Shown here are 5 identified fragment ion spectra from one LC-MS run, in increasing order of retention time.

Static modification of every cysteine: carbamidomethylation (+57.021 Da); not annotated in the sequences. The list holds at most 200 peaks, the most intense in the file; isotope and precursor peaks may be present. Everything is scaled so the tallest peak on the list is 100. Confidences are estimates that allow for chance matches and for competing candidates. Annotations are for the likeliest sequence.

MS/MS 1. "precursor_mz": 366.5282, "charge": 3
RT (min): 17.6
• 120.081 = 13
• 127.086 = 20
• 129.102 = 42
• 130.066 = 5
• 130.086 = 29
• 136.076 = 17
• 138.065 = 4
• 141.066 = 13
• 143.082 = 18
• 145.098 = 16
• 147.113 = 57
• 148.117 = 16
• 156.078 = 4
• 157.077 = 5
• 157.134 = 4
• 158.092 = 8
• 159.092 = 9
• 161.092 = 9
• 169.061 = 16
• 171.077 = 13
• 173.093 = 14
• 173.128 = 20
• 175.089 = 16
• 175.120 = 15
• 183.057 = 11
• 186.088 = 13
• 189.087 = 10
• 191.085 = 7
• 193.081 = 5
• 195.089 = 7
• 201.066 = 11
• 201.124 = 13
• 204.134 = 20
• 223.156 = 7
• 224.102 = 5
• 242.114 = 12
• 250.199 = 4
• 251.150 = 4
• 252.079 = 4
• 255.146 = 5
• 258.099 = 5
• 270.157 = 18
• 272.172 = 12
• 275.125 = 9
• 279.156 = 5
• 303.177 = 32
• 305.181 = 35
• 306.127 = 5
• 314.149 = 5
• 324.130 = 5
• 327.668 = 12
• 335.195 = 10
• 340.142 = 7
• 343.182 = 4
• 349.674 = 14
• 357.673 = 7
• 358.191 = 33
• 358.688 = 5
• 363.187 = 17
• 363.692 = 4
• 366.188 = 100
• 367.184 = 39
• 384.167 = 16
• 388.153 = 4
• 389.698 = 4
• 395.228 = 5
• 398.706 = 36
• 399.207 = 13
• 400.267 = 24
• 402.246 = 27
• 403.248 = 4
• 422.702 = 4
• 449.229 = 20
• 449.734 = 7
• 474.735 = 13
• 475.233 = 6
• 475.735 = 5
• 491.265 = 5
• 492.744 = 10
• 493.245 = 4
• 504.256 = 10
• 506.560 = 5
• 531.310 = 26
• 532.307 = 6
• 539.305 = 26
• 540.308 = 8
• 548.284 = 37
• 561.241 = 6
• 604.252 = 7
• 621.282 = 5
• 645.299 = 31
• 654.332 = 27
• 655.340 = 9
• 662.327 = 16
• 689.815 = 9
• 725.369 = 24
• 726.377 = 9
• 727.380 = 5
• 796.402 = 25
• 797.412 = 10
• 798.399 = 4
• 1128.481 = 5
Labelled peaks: y1+ +R 175.120, y3+ +GA 303.177, y4+ +V 402.246, y5+ +H 539.305, y5++ 270.157, y6+ +D 654.332, y6++ 327.668, y7+ +A 725.369, y7++ 363.187, y8+ +A 796.402, y8++ 398.706, y9++ +T 449.229, y10++ +S 492.744, b2+ +LS 201.124, y1-NH3+ 158.092, y8-H2O++ 389.698, a2+ 173.128, internal-ADH 324.130, y7++ 13C 363.692, y8++ 13C 399.207, y4+ 13C 403.248, y9++ 13C 449.734, y10++ 13C 493.245, y5+ 13C 540.308, y6+ 13C 655.340, y7+ 13C 726.377, y7+ 13C2 727.380, y8+ 13C 797.412
Sequence: LSTAADHVGAR
Probability: 0.99
Competing matches: -

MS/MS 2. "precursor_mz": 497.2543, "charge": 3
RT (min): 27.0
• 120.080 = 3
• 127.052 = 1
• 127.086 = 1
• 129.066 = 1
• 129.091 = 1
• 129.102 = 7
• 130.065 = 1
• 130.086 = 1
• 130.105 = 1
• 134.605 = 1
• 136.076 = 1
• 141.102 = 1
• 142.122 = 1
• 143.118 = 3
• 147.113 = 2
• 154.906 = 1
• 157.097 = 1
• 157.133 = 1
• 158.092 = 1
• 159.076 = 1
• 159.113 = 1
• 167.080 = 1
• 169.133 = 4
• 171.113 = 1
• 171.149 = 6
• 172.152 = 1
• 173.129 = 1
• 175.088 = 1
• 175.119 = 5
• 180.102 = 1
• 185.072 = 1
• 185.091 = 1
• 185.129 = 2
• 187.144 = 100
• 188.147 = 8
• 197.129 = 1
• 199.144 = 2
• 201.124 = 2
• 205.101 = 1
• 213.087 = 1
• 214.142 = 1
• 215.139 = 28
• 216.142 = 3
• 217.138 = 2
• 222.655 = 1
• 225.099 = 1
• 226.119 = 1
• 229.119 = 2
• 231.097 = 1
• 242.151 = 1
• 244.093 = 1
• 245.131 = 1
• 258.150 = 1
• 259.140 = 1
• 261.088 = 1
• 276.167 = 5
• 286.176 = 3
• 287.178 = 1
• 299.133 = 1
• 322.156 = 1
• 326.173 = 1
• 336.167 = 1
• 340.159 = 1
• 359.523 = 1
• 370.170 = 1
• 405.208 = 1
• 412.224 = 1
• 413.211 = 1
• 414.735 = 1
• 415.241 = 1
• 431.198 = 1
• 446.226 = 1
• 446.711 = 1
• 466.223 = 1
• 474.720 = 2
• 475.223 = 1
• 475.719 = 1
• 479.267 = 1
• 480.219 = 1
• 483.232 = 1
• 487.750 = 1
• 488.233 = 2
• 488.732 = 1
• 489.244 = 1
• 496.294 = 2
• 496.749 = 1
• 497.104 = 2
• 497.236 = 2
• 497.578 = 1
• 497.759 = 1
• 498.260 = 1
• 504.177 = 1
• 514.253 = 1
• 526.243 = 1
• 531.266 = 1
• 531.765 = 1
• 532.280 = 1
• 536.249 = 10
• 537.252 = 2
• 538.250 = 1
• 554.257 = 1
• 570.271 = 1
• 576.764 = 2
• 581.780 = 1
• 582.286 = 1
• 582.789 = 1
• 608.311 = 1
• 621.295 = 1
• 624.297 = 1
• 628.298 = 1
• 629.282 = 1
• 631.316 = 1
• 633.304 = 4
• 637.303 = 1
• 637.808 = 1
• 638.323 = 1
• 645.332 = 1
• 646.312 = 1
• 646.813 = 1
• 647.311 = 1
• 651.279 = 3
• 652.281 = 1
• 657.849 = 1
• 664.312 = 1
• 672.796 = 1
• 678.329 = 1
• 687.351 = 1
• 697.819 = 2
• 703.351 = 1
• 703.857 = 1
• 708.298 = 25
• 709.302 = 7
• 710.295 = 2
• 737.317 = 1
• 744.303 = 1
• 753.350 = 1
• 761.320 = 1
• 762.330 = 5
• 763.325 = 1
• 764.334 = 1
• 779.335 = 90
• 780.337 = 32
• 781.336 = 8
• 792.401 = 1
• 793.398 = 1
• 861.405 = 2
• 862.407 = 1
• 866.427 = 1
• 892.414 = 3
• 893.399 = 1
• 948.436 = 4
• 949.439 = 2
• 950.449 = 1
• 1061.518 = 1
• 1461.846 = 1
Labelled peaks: y1+ +R 175.119, y4+ +NKD 532.280, y6+ +DD 762.330, y7+ +V 861.405, y7++ 431.198, y8+ +S 948.436, y8++ 474.720, y9+ +L 1061.518, y9++ 531.266, y10++ +T 581.780, y11++ +E 646.312, b2+ +VV 199.144, y1-NH3+ 158.092, y11-H2O++ 637.303, y11-NH3++ 637.808, a2+ 171.149, a2+ 13C 172.152, y8++ 13C 475.223, y9++ 13C 531.765, y10++ 13C 582.286, y10++ 13C2 582.789, y11++ 13C 646.813, y11++ 13C2 647.311, y7+ 13C 862.407, y8+ 13C 949.439, y8+ 13C2 950.449
Sequence: VVETLSVDDNKDR
Probability: 0.90
Competing matches: -

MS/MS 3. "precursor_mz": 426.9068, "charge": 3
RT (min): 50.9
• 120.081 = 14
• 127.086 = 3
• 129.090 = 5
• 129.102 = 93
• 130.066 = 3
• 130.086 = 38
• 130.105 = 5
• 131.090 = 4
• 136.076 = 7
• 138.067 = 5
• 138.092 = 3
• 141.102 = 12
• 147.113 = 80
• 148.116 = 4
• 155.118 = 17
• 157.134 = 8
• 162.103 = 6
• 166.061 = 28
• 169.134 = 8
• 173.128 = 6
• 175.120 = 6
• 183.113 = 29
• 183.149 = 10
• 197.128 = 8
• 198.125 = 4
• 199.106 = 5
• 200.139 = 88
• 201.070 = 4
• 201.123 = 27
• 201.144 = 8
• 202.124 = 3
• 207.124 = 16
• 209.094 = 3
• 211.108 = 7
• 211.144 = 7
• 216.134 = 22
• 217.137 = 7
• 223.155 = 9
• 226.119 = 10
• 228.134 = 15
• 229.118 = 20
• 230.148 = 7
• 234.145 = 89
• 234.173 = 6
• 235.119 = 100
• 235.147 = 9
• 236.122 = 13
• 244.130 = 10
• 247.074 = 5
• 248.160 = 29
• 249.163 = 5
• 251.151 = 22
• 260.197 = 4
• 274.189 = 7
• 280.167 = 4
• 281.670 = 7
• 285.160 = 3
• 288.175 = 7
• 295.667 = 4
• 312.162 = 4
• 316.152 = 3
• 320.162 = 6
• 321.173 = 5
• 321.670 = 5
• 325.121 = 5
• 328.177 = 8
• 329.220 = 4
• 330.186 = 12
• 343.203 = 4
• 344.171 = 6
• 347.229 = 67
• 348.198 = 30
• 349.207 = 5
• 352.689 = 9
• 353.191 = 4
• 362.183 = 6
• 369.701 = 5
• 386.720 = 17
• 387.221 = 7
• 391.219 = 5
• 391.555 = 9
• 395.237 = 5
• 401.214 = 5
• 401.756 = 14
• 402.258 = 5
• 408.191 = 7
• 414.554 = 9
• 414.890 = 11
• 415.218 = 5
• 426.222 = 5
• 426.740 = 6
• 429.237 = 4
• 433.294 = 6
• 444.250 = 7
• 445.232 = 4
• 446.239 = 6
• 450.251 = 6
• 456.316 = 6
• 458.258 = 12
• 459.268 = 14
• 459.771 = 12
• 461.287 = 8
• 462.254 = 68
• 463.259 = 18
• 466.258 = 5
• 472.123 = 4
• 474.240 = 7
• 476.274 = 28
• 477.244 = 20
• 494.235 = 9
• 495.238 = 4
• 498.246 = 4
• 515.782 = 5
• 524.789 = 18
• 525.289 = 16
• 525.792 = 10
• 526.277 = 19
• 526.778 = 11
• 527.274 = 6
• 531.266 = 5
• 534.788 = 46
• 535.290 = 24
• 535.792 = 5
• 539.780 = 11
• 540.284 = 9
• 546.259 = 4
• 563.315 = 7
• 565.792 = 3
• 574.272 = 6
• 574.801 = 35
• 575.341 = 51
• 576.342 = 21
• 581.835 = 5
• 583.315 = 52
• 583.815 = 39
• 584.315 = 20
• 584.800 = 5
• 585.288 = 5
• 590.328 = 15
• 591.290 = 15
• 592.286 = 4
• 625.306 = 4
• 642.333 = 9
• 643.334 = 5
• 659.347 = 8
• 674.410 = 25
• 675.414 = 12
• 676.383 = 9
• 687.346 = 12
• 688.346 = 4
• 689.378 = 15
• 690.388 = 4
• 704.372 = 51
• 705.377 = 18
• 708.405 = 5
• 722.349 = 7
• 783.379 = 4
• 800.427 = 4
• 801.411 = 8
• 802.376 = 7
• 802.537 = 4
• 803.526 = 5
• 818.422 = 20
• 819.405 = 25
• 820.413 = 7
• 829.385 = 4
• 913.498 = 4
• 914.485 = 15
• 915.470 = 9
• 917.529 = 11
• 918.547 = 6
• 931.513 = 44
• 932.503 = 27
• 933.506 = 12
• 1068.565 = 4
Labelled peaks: y1+ +K 147.113, y2+ +S 234.145, y3+ +L 347.229, y4+ +D 462.254, y5+ +L 575.341, y5++ 288.175, y6+ +N 689.378, y7+ +E 818.422, y8+ +L 931.513, y8++ 466.258, y9+ +H 1068.565, y9++ 534.788, y10++ +P 583.315, b2+ +LP 211.144, b4+ +HL 461.287, b5+ +E 590.328, b5++ 295.667, b6+ +N 704.372, b6++ 352.689, y1-H2O+ 129.102, y1-NH3+ 130.086, y2-H2O+ 216.134, y3-H2O+ 329.220, y4-H2O+ 444.250, y4-NH3+ 445.232, y8-H2O+ 913.498, y9-NH3++ 526.277, y10-NH3++ 574.801, b6-NH3+ 687.346, b7-NH3+ 800.427, a2+ 183.149, a4+ 433.294, a6+ 676.383, internal-LS-CO 173.128, internal-LS-H2O 183.113, internal-NL-CO 200.139, internal-LS 201.123, internal-PH-CO 207.124, internal-HL-CO 223.155, internal-NL 228.134, internal-LD 229.118, internal-PH 235.119, internal-HL 251.151, internal-DLS 316.152, internal-LDLS 429.237, internal-PHLE 477.244, internal-HLEN 494.235, internal-PHLEN 591.290, y1-H2O+ 13C 130.105, y1-NH3+ 13C 131.090, y1+ 13C 148.116, internal-NL-CO 13C 201.144, internal-LS 13C 202.124, y2-H2O+ 13C 217.137, y2+ 13C 235.147, internal-PH 13C 236.122, b6++ 13C 353.191, y4+ 13C 463.259, internal-HLEN 13C 495.238, y9-NH3++ 13C 526.778, y9++ 13C 535.290, y9++ 13C2 535.792, y5+ 13C 576.342, y10++ 13C 583.815, y10++ 13C2 584.315, b6-NH3+ 13C 688.346, b6+ 13C 705.377
Sequence: LPHLENLDLSK
Probability: 0.99
Competing matches: -

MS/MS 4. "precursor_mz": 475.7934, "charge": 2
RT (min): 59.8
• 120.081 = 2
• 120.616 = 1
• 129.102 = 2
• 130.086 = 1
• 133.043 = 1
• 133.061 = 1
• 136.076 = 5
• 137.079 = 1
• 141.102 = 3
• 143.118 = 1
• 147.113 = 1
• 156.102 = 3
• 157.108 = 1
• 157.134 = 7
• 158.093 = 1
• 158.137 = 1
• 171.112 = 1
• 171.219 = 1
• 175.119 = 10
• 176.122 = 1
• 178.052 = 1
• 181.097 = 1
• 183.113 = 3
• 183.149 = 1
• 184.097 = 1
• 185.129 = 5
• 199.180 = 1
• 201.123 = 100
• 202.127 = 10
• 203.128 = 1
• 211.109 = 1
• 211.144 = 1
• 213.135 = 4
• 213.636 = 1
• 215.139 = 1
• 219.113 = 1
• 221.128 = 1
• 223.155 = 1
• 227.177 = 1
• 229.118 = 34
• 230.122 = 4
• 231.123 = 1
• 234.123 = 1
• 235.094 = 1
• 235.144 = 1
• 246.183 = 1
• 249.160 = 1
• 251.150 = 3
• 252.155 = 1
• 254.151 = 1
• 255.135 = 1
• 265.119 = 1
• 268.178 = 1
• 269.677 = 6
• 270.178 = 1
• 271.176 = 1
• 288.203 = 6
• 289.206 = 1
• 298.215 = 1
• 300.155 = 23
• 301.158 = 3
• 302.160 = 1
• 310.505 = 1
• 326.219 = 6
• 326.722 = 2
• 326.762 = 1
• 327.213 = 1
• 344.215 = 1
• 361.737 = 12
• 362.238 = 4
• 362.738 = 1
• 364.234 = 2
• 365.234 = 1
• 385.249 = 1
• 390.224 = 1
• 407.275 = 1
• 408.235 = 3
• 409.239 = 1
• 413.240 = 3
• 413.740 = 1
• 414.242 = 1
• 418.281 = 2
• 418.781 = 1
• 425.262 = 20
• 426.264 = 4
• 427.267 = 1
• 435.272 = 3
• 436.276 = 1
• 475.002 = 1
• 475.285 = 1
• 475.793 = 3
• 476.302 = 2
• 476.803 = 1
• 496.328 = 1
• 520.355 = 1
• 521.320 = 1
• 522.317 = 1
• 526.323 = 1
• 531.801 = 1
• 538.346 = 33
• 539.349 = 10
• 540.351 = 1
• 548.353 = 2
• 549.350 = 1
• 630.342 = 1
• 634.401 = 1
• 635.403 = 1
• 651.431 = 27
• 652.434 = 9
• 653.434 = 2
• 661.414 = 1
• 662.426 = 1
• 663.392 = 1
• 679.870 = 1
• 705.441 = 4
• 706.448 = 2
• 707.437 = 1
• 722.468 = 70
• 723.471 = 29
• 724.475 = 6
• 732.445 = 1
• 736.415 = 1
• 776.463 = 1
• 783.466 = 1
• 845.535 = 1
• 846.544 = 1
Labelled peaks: y1+ +R 175.119, y2+ +L 288.203, y3+ +H 425.262, y4+ +L 538.346, y4++ 269.677, y5+ +L 651.431, y5++ 326.219, y6+ +A 722.468, y6++ 361.737, y7++ +I 418.281, b2+ +DI 229.118, b3+ +A 300.155, b4+ +L 413.240, b5+ +L 526.323, b7+ +HL 776.463, y1-H2O+ 157.108, y1-NH3+ 158.093, y2-NH3+ 271.176, y3-NH3+ 408.235, y4-NH3+ 521.320, y5-NH3+ 634.401, y6-NH3+ 705.441, b2-H2O+ 211.109, a2+ 201.123, p++ 475.793, internal-IA-CO 157.134, internal-IA 185.129, internal-LL-CO 199.180, internal-LH-CO 223.155, internal-LL 227.177, internal-LH 251.150, internal-IAL 298.215, internal-LLH 364.234, internal-ALLH 435.272, internal-IA-CO 13C 158.137, y1+ 13C 176.122, a2+ 13C 202.127, a2+ 13C2 203.128, b2+ 13C 230.122, b2+ 13C2 231.123, internal-LH 13C 252.155, y4++ 13C 270.178, y2+ 13C 289.206, b3+ 13C 301.158, b3+ 13C2 302.160, y5++ 13C 326.722, y6++ 13C 362.238, y6++ 13C2 362.738, internal-LLH 13C 365.234, y3-NH3+ 13C 409.239, b4+ 13C 414.242, y7++ 13C 418.781, y3+ 13C 426.264, y3+ 13C2 427.267, internal-ALLH 13C 436.276, y4+ 13C 539.349, y4+ 13C2 540.351, y5-NH3+ 13C 635.403, y5+ 13C 652.434, y5+ 13C2 653.434, y6-NH3+ 13C 706.448, y6+ 13C 723.471, y6+ 13C2 724.475
Sequence: DIALLHLR
Probability: 0.99
Competing matches: -

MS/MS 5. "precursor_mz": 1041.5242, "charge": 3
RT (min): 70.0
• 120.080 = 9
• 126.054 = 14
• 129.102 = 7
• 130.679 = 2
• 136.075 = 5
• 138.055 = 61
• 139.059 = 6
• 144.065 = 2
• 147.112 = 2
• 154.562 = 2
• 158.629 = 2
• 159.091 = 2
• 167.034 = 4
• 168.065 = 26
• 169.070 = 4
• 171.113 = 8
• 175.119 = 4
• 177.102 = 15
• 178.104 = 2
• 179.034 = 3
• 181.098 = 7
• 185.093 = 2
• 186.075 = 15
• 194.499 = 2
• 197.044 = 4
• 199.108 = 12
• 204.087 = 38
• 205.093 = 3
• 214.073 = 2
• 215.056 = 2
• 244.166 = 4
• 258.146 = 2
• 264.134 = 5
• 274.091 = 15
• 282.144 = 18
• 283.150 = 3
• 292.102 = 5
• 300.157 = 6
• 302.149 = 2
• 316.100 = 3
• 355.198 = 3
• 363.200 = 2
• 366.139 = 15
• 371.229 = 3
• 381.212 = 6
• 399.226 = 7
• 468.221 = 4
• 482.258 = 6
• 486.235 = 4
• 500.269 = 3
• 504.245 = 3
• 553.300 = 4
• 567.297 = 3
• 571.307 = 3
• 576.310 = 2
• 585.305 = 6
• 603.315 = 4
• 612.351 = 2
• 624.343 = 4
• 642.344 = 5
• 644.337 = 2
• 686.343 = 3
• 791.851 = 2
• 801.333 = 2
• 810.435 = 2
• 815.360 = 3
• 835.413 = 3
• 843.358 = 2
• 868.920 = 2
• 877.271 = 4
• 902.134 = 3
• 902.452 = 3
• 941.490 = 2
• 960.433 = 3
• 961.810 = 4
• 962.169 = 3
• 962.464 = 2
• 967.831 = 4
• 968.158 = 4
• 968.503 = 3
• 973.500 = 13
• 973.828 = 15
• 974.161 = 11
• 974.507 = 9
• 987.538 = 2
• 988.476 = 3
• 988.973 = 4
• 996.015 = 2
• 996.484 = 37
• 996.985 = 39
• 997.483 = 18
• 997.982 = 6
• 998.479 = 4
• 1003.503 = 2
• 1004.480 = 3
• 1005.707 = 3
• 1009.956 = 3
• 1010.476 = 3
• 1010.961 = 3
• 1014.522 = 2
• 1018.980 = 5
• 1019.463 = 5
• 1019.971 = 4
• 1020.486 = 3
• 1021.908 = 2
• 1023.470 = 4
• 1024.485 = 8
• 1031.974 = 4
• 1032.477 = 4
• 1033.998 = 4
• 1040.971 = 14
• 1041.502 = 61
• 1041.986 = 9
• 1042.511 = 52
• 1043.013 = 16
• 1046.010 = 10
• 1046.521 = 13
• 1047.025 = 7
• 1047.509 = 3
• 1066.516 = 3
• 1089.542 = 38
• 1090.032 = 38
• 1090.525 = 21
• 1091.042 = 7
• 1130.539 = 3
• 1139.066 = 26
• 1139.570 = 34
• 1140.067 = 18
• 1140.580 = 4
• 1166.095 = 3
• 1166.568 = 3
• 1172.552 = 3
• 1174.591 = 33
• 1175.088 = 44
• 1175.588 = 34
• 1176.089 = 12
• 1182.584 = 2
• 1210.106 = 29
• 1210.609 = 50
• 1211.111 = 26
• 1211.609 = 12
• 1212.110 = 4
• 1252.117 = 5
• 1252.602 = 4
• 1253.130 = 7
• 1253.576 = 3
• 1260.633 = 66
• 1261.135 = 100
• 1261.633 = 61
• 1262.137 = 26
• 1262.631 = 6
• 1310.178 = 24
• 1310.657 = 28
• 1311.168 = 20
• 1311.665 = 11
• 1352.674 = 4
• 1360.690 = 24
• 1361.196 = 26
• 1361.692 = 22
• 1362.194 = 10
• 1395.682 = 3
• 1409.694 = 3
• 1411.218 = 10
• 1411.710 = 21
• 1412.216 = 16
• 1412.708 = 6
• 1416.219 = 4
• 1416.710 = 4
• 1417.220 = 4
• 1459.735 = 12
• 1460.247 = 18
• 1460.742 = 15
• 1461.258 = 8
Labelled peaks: y1+ +R 175.119, y9+ 1182.584, y16++ 996.484, y17++ +V 1046.010, y18++ +S 1089.542, y19++ +V 1139.066, y20++ +A 1174.591, y21++ +A 1210.106, y22++ +T 1260.633, y23++ +V 1310.178, y24++ +T 1360.690, y25++ +T 1411.218, y26++ +P 1459.735, y26+++ 973.500, b2+ +GF 205.093, b3+ +P 302.149, b5+ +TT 504.245, b6+ +V 603.315, y19-NH3++ 1130.539, y20-NH3++ 1166.095, y22-NH3++ 1252.117, b5-H2O+ 486.235, b6-H2O+ 585.305, b7-H2O+ 686.343, b11-H2O+ 1014.522, b15-H2O+ 1411.710, b19-NH3++ 962.464, a2+ 177.102, internal-AV 171.113, internal-PT-H2O 181.098, internal-PS 185.093, internal-PT 199.108, internal-AVS 258.146, internal-PTT-H2O 282.144, internal-PTT 300.157, internal-PTTV 399.226, internal-PTTVT 500.269, internal-PTTVTA 571.307, Imm-F 120.080, Imm-Y 136.075, a2+ 13C 178.104, internal-PTT-H2O 13C 283.150, y26+++ 13C 973.828, y26+++ 13C2 974.161, y16++ 13C 996.985, y16++ 13C2 997.483, y16++ 13C3 997.982, y17++ 13C 1046.521, y17++ 13C2 1047.025, y19++ 13C 1139.570, y19++ 13C2 1140.067, y20++ 13C 1175.088, y20++ 13C2 1175.588, y20++ 13C3 1176.089, y21++ 13C 1210.609, y21++ 13C2 1211.111, y21++ 13C3 1211.609, y22++ 13C 1261.135, y22++ 13C2 1261.633, y22++ 13C3 1262.137, y24++ 13C 1361.196, y24++ 13C2 1361.692, y24++ 13C3 1362.194, b15-H2O+ 13C 1412.708, y26++ 13C 1460.247, y26++ 13C2 1460.742
Sequence: GFPTTVTAAVSVPSNREPEGYKYYVFSR
Probability: 0.90
Competing matches: -

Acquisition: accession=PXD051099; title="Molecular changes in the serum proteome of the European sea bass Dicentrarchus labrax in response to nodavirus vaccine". Source species: Dicentrarchus labrax. Serum proteins run briefly into SDS-PAGE, excised as a single band, trypsin digested; peptides separated by reverse-phase nanoLC (Vanquish Neo) and analysed label-free on an Orbitrap Exploris 480. Sample conditions: material: blood serum. Digestion protease: trypsin. Acquisition was done on Orbitrap Exploris 480.